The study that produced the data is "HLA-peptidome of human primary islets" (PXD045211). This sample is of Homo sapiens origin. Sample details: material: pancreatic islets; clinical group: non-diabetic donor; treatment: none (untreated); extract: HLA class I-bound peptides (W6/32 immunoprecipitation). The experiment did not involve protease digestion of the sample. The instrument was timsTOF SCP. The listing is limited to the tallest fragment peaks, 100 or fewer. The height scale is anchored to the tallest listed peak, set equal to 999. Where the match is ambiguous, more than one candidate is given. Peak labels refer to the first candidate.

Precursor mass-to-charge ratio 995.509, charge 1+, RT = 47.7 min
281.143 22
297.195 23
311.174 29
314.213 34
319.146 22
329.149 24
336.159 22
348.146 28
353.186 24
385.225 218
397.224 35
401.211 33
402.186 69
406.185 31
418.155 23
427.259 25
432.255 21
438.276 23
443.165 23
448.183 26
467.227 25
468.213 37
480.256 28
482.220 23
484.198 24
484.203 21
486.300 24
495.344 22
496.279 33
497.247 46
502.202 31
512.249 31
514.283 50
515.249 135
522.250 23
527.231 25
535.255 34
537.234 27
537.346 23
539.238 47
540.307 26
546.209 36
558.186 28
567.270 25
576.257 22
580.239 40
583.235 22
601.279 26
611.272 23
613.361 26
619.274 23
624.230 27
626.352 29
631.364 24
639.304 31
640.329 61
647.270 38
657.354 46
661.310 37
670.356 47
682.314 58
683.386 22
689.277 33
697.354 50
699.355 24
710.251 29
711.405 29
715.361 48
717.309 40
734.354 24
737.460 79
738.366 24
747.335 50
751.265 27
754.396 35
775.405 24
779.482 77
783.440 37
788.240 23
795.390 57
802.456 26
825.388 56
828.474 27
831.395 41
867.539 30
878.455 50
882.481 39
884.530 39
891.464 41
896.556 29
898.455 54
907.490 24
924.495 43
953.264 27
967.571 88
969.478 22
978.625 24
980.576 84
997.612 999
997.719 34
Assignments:
281.14  y2 +YV
482.22  y4 +NS
611.27  y5 +E
682.31  y6 +A
795.39  y7 +L
314.21  b3 +SLL
514.28  b5 +AE
715.36  b7 +NS
878.46  b8 +Y
891.46  y8-NH3
496.28  b5-H2O
697.35  b7-H2O
486.30  a5
Likeliest peptide: SLLAENSYV (0.90)
Elemental formula: C44H70N10O16
Calculated monoisotopic mass: 994.4971 Da
Intensity explained: 11%
Backbone bonds with an ion: 6 of 8
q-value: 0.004
Source protein: AP-3 complex subunit delta-1 (AP3D1, O14617)
Residues: 923-931
Measured neutral mass: 994.502 Da